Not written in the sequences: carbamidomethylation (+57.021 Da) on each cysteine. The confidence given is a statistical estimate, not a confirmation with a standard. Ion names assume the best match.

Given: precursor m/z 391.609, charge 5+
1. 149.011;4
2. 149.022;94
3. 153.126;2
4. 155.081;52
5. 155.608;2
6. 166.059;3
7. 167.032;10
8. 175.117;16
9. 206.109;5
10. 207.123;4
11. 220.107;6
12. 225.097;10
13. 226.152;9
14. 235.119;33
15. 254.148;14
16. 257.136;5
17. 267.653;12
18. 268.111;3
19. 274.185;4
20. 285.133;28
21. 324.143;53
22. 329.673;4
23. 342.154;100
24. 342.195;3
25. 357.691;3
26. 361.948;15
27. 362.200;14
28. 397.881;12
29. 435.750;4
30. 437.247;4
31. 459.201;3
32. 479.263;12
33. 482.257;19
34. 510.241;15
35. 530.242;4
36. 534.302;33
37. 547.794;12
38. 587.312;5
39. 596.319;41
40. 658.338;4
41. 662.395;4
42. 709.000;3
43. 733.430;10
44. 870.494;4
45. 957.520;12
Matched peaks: y1 (175.117); y2 (274.185); y3 (437.247); y4 (534.302); y4 2+ (267.653); y5 (662.395); y6 (733.430); y7 (870.494); y7 2+ (435.750); y8 (957.520); y8 2+ (479.263); y9 2+ (547.794); y10 2+ (596.319); y10 3+ (397.881); y13 3+ (482.257); b2 (285.133); b3 (342.154); b4 2+ (220.107); b5 (510.241); y10-H2O 2+ (587.312); b3-H2O (324.143); a2 (257.136); int GP (155.081); int PH-CO (207.123); int HS (225.097); int KP (226.152); int PH (235.119); int PGV (254.148); int PHSHA (530.242); int PHSHAK (658.338)
Plausible peptides:
  HFGPAPGVPHSHAKPYVR - 99%
PTMs: none
Molecular formula: C91H132N28O21
Bonds covered: 14 of 17
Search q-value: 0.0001
Order taken from the database: H1-F2, P6-V8

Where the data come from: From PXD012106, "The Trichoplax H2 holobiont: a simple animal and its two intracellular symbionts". Biological source: Trichoplax sp. H2. Recorded for this sample: material: whole animals. Proteolysis: trypsin. Recorded with HCD fragmentation (instrument: Q Exactive).